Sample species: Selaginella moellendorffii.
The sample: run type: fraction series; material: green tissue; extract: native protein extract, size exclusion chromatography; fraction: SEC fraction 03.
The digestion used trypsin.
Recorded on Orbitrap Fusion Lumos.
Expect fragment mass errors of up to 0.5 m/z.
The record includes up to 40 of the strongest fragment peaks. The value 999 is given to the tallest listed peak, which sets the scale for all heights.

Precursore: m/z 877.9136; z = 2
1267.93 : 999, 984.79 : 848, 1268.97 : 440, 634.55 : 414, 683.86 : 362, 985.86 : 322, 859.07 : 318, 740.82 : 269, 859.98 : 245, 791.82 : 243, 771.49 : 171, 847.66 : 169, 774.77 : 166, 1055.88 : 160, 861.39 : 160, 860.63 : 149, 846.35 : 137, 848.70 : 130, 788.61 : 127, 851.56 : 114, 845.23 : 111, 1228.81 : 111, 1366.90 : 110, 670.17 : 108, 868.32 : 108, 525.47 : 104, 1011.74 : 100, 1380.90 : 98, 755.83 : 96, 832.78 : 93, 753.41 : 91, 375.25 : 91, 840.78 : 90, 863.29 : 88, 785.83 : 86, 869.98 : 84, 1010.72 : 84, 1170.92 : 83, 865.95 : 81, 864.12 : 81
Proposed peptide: EDGDAPDAPLDNAVLSR - 99%
Calculated monoisotopic mass: 1753.8119 Da
Share of listed intensity explained: 52%
Bond coverage: 8 of 16
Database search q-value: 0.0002
Observed mass: 1753.813 Da
Order not fixed by the main ion series: E1-D4, D11-V14, L15-R17
Identified fragments: 375.25 [y3]; 634.55 [y12^2+]; 670.17 [y13^2+]; 753.41 [b8-H2O]; 771.49 [b8]; 774.77 [y7]; 868.32 [b9]; 984.79 [y9]; 985.86 [y9 M+1]; 1055.88 [y10]; 1170.92 [y11]; 1267.93 [y12]; 1268.97 [y12 M+1]; 1380.90 [b14]